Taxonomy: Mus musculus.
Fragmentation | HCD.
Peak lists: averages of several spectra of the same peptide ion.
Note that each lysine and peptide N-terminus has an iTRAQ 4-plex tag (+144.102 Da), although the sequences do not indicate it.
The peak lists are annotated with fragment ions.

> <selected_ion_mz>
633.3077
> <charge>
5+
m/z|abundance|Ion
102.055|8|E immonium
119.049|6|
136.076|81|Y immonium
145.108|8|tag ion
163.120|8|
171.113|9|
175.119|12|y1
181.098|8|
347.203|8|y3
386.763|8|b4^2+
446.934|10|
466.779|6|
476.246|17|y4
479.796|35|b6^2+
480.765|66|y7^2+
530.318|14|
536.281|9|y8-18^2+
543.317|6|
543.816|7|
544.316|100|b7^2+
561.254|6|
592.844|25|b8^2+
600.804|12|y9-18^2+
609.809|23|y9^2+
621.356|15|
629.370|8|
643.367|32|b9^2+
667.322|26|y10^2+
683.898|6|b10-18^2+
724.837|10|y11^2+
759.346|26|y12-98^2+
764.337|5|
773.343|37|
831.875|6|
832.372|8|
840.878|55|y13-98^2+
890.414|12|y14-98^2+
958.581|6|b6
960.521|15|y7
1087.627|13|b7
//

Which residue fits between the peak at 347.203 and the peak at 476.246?
The gap is 129.043, which matches glutamate (E), residue mass 129.043.

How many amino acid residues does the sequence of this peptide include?
Length: 23 residues.

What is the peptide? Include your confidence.
LLKEGEEPTVYS[Phospho]DDEEPKDETAR
Confidence in the match: almost certain

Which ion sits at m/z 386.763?
m/z 386.763 is identified as b4^2+, representing the first 4 residues (LLKE), charge 2+.

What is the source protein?
Membrane-associated progesterone receptor component 1 (Pgrmc1, O55022), residues 170 to 192.

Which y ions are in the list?
y1, y3, y4, y7, y9, y10 and y11.